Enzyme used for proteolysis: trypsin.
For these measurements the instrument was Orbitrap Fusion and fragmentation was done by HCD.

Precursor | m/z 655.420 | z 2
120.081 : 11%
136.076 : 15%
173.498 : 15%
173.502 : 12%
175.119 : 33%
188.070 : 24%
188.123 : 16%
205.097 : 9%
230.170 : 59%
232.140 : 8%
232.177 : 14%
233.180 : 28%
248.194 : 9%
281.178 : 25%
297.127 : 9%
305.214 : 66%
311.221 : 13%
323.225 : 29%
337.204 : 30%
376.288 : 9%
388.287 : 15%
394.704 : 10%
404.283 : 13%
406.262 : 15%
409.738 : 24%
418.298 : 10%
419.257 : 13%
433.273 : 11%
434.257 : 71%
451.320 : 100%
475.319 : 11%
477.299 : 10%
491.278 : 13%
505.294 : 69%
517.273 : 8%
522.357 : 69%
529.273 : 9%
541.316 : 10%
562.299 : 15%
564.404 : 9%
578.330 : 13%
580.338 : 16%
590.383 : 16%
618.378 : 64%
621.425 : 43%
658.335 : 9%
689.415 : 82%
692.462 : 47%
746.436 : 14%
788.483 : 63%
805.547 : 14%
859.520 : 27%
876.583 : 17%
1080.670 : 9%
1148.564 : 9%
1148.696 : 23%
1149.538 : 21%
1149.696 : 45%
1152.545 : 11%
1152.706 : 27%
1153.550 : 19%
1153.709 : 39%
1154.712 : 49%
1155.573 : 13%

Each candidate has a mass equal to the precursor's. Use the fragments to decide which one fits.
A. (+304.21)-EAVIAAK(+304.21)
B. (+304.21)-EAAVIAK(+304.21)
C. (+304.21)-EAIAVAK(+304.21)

Option C.

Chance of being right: 99%
Peaks accounted for: 305.214 = tag ion; 406.262 = a1; 434.257 = b1; 451.320 = y1; 477.299 = a2; 505.294 = b2; 522.357 = y2; 590.383 = a3; 618.378 = b3; 621.425 = y3; 689.415 = b4; 692.462 = y4; 788.483 = b5; 805.547 = y5; 859.520 = b6; 876.583 = y6